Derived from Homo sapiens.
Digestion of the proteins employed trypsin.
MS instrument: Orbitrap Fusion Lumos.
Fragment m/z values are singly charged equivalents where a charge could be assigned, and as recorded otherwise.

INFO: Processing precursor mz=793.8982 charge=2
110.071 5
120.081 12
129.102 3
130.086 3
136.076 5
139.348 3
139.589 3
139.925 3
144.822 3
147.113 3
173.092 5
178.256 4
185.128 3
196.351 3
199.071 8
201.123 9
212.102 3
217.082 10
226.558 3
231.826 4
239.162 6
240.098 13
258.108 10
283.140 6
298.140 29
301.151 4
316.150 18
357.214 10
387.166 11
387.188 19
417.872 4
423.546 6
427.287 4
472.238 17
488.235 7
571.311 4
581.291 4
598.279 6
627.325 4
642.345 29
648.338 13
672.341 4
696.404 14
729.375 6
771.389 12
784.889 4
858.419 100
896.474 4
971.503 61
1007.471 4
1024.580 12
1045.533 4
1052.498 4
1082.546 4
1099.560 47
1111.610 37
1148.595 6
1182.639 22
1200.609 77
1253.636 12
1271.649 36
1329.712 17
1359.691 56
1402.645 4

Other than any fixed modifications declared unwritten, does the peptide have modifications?
Yes, it is modified: a heavy SILAC label on R15.

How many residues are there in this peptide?
It contains 15 residues.

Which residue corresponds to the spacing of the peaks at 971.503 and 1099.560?
The interval measures 128.057 and matches glutamine (Q), residue mass 128.059.

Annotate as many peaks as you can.
173.092 is internal-AT; 185.128 is y_1; 199.071 is b_2-H2O; 201.123 is internal-TV; 217.082 is b_2; 283.140 is internal-ATQ-H2O; 298.140 is b_3-H2O; 301.151 is internal-ATQ; 316.150 is b_3; 357.214 is y_3; 387.188 is b_4; 472.238 is y_4; 488.235 is b_5; 571.311 is y_5; 598.279 is b_6-H2O; 627.325 is y_12-H2O^2; 642.345 is y_6; 729.375 is b_7; 771.389 is y_7; 784.889 is prec-H2O^2; 858.419 is y_8; 971.503 is y_9; 1099.560 is y_10; 1200.609 is y_11; 1253.636 is y_12-H2O; 1271.649 is y_12

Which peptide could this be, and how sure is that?
DTVATQLSEAVDATR[+10.0083]
Match probability: 99%

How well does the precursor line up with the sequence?
Referenced to the computed m/z of 793.8984, the error is -0.3 ppm.

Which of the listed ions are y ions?
y1, y3, y4, y5, y6, y7, y8, y9, y10, y11 and y12.

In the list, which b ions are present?
b2, b3, b4, b5 and b7.